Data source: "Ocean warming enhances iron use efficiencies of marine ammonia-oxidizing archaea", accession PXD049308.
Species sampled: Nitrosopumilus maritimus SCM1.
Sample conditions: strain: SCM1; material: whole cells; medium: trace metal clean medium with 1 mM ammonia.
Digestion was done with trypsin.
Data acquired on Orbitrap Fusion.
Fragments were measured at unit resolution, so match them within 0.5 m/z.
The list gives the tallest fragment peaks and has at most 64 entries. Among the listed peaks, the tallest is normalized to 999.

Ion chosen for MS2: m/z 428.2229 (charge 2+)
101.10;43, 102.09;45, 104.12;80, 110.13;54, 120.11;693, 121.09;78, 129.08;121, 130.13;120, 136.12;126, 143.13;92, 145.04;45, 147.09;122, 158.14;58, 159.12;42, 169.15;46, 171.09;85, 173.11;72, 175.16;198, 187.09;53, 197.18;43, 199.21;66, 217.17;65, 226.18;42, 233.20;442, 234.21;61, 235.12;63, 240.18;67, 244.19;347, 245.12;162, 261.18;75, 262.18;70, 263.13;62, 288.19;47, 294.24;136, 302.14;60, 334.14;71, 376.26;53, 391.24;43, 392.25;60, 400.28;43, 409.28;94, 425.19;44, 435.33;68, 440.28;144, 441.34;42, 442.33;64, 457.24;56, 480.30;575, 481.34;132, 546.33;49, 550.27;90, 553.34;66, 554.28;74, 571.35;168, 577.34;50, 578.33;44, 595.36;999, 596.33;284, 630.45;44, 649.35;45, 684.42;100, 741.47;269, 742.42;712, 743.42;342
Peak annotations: 120.11: immonium F, 158.14: y1-NH3+, 175.16: y1+, 233.20: a2+, 261.18: b2+, 262.18: y2+, 376.26: b3+, 391.24: y3-H2O+, 392.25: y3-NH3+, 409.28: y3+, 480.30: y4+, 481.34: y4+ isotope, 595.36: y5+, 596.33: y5+ isotope, 742.42: y6+, 743.42: y6+ isotope
Rank 1: IFDAFSR, 0.99
Modified residues: none; Theoretical neutral mass: 854.4287 Da